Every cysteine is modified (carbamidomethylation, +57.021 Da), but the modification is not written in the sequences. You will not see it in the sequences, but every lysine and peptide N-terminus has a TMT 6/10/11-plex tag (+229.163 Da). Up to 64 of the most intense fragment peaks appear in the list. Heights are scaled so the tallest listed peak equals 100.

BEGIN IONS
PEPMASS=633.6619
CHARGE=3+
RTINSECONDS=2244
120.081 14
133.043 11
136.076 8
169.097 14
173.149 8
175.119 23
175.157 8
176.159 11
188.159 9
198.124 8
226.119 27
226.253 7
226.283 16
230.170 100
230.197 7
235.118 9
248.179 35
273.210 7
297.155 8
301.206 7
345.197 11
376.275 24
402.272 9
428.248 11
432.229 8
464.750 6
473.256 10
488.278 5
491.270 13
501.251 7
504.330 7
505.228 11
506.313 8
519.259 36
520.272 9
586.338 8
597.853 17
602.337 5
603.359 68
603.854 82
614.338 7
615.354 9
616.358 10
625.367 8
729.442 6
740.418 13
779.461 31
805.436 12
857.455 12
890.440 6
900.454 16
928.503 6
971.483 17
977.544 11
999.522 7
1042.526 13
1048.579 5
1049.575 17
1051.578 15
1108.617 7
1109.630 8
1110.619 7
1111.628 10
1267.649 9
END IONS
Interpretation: DSSLPQAACHPAIFR
Confidence: 0.99
Other candidates: none
Mods: only the fixed ones
Molecular formula: C80[13C]4H132N23[15N]O24S
Calculated monoisotopic mass: 1897.9672 Da
Cleavages seen: 11 of 14
From protein: Fanconi anemia group C protein (FANCC, Q00597)
Location: 278-292
Organism: Homo sapiens
Annotated peaks:
- y_1, 175.12
- y_4, 506.31
- y_5, 603.36
- y_6, 740.42
- y_7, 900.45
- y_8, 971.48
- y_9, 1042.53
- y_11, 1267.65
- b_1, 345.20
- b_2, 432.23
- b_3, 519.26
- b_6, 857.46
- b_7, 928.50
- b_8, 999.52
- y_5-17, 586.34
- b_3-18, 501.25
- b_4-18, 614.34
- a_3, 491.27
- internal PQA, 297.16
- immonium F, 120.08
- immonium C(cam), 133.04
- cleaved tag, 230.17

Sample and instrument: The sample is from Homo sapiens. Cell pellets lysed in SDT buffer, FASP trypsin digestion, TMT 6-plex labelling, high-pH reverse-phase fractionation, nanoLC C18 separation, Orbitrap data-dependent top10 HCD acquisition in positive mode. Sample conditions: strain: SaOS-2; material: osteosarcoma cells; tmt mix: MST4 overexpression and empty vector control, three replicates each. The proteins were cleaved with trypsin. Measured on Orbitrap Fusion (HCD).